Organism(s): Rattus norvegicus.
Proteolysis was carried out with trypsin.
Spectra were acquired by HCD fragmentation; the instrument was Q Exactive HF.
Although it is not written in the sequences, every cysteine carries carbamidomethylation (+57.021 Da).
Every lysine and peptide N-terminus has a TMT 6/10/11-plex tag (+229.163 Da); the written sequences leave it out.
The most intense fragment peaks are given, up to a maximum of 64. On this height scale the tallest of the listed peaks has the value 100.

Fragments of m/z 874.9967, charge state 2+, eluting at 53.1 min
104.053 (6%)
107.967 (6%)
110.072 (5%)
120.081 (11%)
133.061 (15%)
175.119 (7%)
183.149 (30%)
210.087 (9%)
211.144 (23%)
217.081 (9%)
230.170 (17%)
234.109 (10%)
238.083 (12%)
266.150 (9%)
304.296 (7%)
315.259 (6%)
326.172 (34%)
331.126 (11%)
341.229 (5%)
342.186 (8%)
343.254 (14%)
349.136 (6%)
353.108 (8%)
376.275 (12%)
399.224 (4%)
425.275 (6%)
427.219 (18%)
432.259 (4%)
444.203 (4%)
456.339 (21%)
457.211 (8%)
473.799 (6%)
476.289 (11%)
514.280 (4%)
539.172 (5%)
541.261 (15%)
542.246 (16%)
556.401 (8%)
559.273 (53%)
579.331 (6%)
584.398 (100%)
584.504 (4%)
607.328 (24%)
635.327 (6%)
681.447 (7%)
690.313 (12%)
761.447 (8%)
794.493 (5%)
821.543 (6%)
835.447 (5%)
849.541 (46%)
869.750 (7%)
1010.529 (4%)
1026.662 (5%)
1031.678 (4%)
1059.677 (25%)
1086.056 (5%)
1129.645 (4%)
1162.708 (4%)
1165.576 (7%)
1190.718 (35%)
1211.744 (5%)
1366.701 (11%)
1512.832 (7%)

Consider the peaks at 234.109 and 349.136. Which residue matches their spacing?
The interval measures 115.027 and matches aspartate (D), residue mass 115.027.

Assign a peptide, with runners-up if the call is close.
{"LLQPPAPIMPLDTN": "99%"}

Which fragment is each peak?
ion	m/z
imm. M	104.053
y1	133.061
int. PI-CO	183.149
int. PI	211.144
y2-NH3	217.081
tag ion	230.170
y2	234.109
int. PPA	266.150
a1	315.259
int. PLD	326.172
y3-H2O	331.126
int. PIM	342.186
b1	343.254
y3	349.136
int. PLDT	427.219
b2	456.339
int. MPLD	457.211
int. PPAPI	476.289
y5-H2O	541.261
y5-NH3	542.246
a3	556.401
y5	559.273
b3	584.398
int. PPAPIM	607.328
b4	681.447
y6	690.313
a6	821.543
b6	849.541
a8	1031.678
b8	1059.677
b9	1190.718

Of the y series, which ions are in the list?
y1, y2, y3, y5 and y6.